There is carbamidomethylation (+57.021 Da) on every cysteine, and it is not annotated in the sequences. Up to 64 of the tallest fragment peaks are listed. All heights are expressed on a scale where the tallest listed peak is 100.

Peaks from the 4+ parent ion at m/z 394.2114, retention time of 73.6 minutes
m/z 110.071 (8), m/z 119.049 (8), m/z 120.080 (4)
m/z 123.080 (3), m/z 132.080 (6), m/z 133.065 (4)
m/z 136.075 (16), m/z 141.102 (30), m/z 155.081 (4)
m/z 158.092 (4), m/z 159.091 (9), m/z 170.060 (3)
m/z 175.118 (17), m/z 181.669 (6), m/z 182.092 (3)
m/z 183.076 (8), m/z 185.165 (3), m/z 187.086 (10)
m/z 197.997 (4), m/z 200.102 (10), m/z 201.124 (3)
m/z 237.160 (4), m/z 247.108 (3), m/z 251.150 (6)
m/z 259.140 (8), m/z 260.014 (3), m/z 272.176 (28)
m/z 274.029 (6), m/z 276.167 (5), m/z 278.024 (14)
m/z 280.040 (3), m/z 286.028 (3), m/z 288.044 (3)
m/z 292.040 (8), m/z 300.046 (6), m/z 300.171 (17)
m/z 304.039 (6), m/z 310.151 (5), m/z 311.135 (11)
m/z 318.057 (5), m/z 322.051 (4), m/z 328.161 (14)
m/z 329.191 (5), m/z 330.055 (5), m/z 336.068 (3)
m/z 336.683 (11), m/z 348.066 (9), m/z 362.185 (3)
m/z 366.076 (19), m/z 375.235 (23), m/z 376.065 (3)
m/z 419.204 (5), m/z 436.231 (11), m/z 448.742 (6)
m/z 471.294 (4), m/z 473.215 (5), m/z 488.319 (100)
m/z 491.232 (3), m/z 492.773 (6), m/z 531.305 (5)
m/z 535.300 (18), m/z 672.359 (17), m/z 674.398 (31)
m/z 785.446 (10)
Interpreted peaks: [(175.118, "y1 +R"), (436.231, "y3 +W[Trp->Kynurenin]A"), (535.300, "y4 +V"), (672.359, "y5 +H"), (336.683, "y5^2"), (785.446, "y6 +L"), (492.773, "y8^2 +AQ"), (200.102, "b2 +QA"), (328.161, "b3 +Q"), (158.092, "y1-NH3"), (419.204, "y3-NH3"), (448.742, "y7-NH3^2"), (182.092, "b2-H2O"), (183.076, "b2-NH3"), (310.151, "b3-H2O"), (311.135, "b3-NH3"), (473.215, "b4-H2O"), (300.171, "a3"), (110.071, "immonium H"), (136.075, "immonium Y"), (159.091, "immonium W")]
Best match: QAQYVAQLHVW[Trp->Kynurenin]AR [90%]
Elemental formula: C71H108N22O19
Monoisotopic mass: 1572.8161 Da
Error: +0.2 ppm
Backbone bonds with an ion: 8 of 12
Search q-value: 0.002
From protein: ESX-1 secretion-associated protein EspB (espB, P9WJD9)
Protein positions: 208-220
Precursor neutral mass: 1572.816 Da
Residues the ladder does not order: Q1-A2, Y4-V5, A6-Q7, W11-A12

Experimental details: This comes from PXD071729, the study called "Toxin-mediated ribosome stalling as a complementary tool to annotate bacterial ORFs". Source organism: Mycobacterium tuberculosis H37Rv. Protein digestion was performed with trypsin. Mass spectrometer used: Orbitrap Eclipse.